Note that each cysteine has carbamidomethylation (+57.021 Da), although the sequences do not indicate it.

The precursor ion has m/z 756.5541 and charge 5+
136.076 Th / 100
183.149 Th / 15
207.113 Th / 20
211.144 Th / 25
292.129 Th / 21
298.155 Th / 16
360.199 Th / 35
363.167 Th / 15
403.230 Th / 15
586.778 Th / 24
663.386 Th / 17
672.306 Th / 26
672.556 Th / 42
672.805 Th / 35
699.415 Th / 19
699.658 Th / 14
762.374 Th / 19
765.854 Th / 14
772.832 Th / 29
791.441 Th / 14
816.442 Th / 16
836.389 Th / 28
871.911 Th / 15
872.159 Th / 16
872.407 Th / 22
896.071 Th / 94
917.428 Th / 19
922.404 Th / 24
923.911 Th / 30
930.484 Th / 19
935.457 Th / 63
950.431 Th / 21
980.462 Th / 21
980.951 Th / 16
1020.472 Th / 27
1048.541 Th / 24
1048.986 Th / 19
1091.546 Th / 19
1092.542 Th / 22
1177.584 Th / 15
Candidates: unassigned
Precursor neutral mass: 3777.734 Da

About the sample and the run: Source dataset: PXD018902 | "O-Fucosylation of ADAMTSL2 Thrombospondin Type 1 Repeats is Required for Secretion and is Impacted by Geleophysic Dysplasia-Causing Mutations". The sample analysed here came from Mus musculus. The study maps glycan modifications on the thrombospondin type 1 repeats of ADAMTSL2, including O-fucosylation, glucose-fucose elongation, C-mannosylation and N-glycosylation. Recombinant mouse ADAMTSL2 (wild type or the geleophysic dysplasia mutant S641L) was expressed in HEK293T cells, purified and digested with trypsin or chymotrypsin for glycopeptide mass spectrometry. Recorded for this sample: strain: HEK293T (expression host); material: purified recombinant ADAMTSL2-Myc-6xHis protein. Proteolysis was carried out with trypsin. The fragmentation method was HCD, and the measurements were made on Q Exactive.